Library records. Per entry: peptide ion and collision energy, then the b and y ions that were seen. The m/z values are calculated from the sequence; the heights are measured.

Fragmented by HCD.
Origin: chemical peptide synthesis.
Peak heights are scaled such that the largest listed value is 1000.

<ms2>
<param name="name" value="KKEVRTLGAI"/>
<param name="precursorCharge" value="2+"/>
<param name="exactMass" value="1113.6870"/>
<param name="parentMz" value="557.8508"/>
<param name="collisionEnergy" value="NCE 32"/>
<mz>132.102 203.139 257.197 260.160 386.240 428.274 456.785 492.303 493.803 630.393 641.409 729.462 742.457 858.504 912.562 983.600 986.599</mz>
<y>90 40 80 10 40 80 60 240 200 80 20 260 10 1000 40 80 660</y>
<label>"y1" "y2" "b2" "y3" "b3" "b7^2" "b8^2" "b9^2" "y9^2" "y6" "b5" "y7" "b6" "y8" "b8" "b9" "y9"</label>
</ms2>

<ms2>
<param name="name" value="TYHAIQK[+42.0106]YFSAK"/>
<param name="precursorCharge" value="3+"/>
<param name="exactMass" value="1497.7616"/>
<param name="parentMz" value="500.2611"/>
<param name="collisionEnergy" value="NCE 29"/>
<mz>147.113 218.150 226.629 265.118 293.653 305.182 308.160 357.682 393.213 402.177 442.735 452.250 457.243 473.214 524.267 586.298 615.314 617.833 641.317 699.364 714.357 785.419 884.462 913.478 1047.526 1097.599</mz>
<y>190 150 30 20 30 420 80 20 70 230 160 790 70 470 10 360 1000 90 10 40 360 440 160 50 30 20</y>
<label>"y1" "y2" "y4^2" "b2" "b5^2" "y3" "y5^2" "b6^2" "y6^2" "b3" "b7^2" "y4" "y7^2" "b4" "b8^2" "b5" "y5" "y10^2" "b10^2" "y11^2" "b6" "y6" "b7" "y7" "b8" "y9"</label>
</ms2>

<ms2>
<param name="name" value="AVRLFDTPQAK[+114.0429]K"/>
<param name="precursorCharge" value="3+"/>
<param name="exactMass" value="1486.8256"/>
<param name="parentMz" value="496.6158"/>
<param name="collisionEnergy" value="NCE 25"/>
<mz>147.113 171.113 327.214 343.203 351.700 389.251 393.727 402.224 440.298 450.751 460.288 514.780 550.298 587.366 588.346 659.367 685.399 702.393 786.447 803.441</mz>
<y>30 20 30 1000 70 80 100 180 30 30 270 20 10 70 200 30 530 430 50 620</y>
<label>"y1" "b2" "b3" "y5^2" "b6^2" "y2" "y6^2" "b7^2" "b4" "b8^2" "y3" "b9^2" "b10^2" "b5" "y4" "y10^2" "y5" "b6" "y6" "b7"</label>
</ms2>